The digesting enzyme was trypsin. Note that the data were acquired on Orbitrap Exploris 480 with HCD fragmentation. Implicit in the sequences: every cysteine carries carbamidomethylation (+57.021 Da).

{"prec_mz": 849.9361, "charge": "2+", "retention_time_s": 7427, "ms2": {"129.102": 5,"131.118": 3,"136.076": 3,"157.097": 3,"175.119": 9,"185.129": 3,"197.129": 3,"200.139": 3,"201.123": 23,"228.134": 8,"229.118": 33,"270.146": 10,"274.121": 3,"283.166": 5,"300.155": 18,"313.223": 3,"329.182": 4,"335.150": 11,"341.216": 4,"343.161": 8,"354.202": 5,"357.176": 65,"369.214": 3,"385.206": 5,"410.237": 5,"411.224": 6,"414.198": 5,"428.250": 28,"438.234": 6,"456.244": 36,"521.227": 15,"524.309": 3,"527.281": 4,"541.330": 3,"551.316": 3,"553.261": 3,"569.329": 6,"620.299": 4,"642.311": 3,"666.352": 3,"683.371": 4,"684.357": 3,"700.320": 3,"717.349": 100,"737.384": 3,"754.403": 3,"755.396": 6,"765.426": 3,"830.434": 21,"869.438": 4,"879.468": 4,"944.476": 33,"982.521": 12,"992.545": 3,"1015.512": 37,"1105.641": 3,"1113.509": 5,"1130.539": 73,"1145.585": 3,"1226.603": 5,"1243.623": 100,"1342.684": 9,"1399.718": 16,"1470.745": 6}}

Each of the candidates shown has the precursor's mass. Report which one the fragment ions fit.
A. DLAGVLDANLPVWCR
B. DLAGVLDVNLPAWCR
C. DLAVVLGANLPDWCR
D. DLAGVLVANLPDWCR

DLAGVLDANLPVWCR, labeled A. b and y ions that find a matching peak: 22 for A, 15 for B, 7 for C and 13 for D.

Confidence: confident
Ions assigned: internal GV-CO (129.102), internal GV (157.097), y1 (175.119), internal LA (185.129), internal PV (197.129), internal NL-CO (200.139), a2 (201.123), internal NL (228.134), b2 (229.118), b3 (300.155), a4 (329.182), y2 (335.150), internal LAGV (341.216), b4 (357.176), internal GVLD (385.206), internal LDAN (414.198), a5 (428.250), b5-H2O (438.234), b5 (456.244), y3 (521.227), a6 (541.330), b6-H2O (551.316), b6 (569.329), y4 (620.299), b7 (684.357), y5-NH3 (700.320), y5 (717.349), b8-H2O (737.384), b8 (755.396), y6 (830.434), b9 (869.438), y7 (944.476), b10 (982.521), y8 (1015.512), y9-NH3 (1113.509), y9 (1130.539), y10-NH3 (1226.603), y10 (1243.623), y11 (1342.684), y12 (1399.718), y13 (1470.745)